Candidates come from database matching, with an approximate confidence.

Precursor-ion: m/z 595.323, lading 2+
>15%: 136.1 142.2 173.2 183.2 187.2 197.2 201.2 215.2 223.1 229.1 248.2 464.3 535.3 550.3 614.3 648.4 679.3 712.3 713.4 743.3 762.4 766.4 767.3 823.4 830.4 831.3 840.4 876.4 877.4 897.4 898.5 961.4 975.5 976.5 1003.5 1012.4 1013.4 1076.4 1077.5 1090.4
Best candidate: ITVNNLASETK (confidence 0.99)
Mods: none
Chemical formula: C50H88N14O19
Cleavages seen: 8 of 10
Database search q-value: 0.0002
Protein: Uncharacterized protein (Tery_1943, Q113X7)
Fragment matches:
248.2,y2
464.3,y4
535.3,y5
648.4,y6
762.4,y7
876.4,y8
975.5,y9
1076.4,y10
215.2,b2
197.2,b2-H2O
187.2,a2
877.4,y8 iso1
976.5,y9 iso1
1077.5,y10 iso1

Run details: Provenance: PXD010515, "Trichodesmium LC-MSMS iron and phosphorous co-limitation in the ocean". The sample analysed here came from Trichodesmium erythraeum IMS101. Enzyme used for proteolysis: trypsin. Measured on Orbitrap Fusion. Fragment m/z values are accurate only to about 0.5.